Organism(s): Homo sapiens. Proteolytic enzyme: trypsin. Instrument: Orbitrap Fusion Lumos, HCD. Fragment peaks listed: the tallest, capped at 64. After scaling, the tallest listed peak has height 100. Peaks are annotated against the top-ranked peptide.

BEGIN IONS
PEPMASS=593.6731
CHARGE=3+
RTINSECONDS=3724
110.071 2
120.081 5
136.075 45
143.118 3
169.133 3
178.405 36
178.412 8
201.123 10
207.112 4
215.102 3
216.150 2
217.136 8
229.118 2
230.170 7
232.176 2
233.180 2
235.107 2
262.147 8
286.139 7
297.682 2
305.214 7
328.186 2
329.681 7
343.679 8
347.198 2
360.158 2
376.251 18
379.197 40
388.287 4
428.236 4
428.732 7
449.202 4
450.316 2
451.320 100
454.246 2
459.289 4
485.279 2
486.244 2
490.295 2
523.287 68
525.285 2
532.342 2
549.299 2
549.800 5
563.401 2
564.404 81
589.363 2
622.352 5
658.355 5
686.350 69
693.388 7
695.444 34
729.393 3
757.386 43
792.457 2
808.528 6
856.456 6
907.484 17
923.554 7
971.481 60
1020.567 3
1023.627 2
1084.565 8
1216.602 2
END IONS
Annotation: 451.320 [y1] | 564.404 [y2] | 695.444 [y3] | 808.528 [y4] | 923.554 [y5] | 376.251 [b1] | 523.287 [b2] | 686.350 [b3] | 757.386 [b4] | 856.456 [b5] | 971.481 [b6] | 1084.565 [b7] | 459.289 [b2-CH4SO] | 622.352 [b3-CH4SO] | 693.388 [b4-CH4SO] | 792.457 [b5-CH4SO] | 907.484 [b6-CH4SO] | 1020.567 [b7-CH4SO] | 658.355 [a3] | 729.393 [a4] | 201.123 [DL-CO internal] | 207.112 [YA-CO internal] | 215.102 [VD internal] | 229.118 [DL internal] | 235.107 [YA internal] | 286.139 [AVD internal] | 328.186 [VDL internal] | 360.158 [DLM internal] | 449.202 [YAVD internal] | 136.075 [Imm-Y] | 305.214 [tag ion]
Matches:
1. [TMTpro]-AM[Oxidation]YAVDLMLK[TMTpro] | very high
Modified residues: a TMTpro tag on the N-terminus, oxidation on M2 and a TMTpro tag on K10 | Mass error: +0.4 ppm | Share of listed intensity explained: 77% | Bond coverage: 9 of 9 | Protein match: Tubulin--tyrosine ligase-like protein 12 (TTLL12, Q14166) | Location: 579-588 | Neutral mass: 1777.997 Da